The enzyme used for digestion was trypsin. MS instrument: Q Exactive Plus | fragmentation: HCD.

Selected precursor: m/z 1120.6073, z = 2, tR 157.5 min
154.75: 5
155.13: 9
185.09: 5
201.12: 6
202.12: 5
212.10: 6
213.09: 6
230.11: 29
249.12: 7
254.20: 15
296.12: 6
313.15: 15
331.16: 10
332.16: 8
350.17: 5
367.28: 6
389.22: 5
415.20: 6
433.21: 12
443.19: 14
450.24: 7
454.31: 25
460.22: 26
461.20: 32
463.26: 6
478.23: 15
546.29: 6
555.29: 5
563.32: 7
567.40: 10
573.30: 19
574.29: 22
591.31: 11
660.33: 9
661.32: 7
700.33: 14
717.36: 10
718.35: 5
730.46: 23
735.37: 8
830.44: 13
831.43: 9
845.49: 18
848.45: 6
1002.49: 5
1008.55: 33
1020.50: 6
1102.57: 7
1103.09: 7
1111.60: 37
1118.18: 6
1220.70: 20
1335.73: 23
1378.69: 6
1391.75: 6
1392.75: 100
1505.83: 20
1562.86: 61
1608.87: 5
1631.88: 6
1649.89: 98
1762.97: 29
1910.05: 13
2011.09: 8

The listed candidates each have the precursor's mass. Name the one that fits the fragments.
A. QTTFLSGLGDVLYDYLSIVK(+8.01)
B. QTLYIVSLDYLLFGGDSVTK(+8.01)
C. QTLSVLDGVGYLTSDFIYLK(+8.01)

Choice A, QTTFLSGLGDVLYDYLSIVK(+8.01). A count of matched b and y ions gives 24 for A, 3 for B and 3 for C.

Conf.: very high, 99%
Annotated peaks:
y1 155.13
internal LS 201.12
a2 202.12
b2-H2O 212.10
b2-NH3 213.09
b2 230.11
internal TF 249.12
y2 254.20
b3-H2O 313.15
b3 331.16
internal TTF-H2O 332.16
internal TTF 350.17
y3 367.28
a4 450.24
y4 454.31
b4-H2O 460.22
b4-NH3 461.20
internal TTFL 463.26
b4 478.23
a5 563.32
y5 567.40
b5-H2O 573.30
b5-NH3 574.29
b5 591.31
b6-H2O 660.33
b6-NH3 661.32
b7-H2O 717.36
y6 730.46
b7 735.37
b8-H2O 830.44
b8-NH3 831.43
y7 845.49
b8 848.45
b10-H2O 1002.49
y8 1008.55
b10 1020.50
parent-H2O^2 1111.60
y10 1220.70
y11 1335.73
b13-NH3 1378.69
y12 1392.75
y13 1505.83
y14 1562.86
y15-H2O 1631.88
y15 1649.89
y16 1762.97
y17 1910.05
y18 2011.09